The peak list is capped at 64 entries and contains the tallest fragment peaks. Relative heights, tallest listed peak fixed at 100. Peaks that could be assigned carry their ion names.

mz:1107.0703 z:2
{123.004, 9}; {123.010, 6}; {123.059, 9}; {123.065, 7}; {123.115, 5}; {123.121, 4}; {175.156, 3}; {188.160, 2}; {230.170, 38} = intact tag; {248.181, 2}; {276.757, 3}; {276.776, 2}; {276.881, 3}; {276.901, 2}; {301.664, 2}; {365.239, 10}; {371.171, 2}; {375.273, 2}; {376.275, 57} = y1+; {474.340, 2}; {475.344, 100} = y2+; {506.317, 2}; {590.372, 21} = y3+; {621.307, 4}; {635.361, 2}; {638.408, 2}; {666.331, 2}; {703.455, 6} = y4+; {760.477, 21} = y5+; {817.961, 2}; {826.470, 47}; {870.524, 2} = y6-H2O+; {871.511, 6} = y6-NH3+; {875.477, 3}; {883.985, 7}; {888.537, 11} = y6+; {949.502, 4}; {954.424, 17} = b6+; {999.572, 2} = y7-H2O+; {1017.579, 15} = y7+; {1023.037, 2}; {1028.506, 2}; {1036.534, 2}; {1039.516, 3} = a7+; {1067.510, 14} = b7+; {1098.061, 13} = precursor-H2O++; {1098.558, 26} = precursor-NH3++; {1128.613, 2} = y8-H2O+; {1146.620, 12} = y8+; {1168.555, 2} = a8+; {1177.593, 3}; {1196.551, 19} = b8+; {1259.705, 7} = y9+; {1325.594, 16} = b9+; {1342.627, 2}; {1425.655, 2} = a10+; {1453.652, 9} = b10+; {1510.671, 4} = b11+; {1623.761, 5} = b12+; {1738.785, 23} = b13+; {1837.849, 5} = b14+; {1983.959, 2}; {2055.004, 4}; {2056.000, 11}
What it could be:
#1 (+229.16)-Q(-17.03)GFMDYLEEQGLDVK(+229.16)	tentative, 60%
#2 other	tentative, 40%
Neutral mass: 2212.126 Da

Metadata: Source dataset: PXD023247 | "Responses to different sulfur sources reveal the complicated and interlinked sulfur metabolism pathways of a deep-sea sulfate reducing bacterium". The analysed material came from Oceanidesulfovibrio marinus. Recorded for this sample: run type: fraction series; strain: CS1; material: cells. The digestion used trypsin. Data were collected with HCD fragmentation on Q Exactive Plus.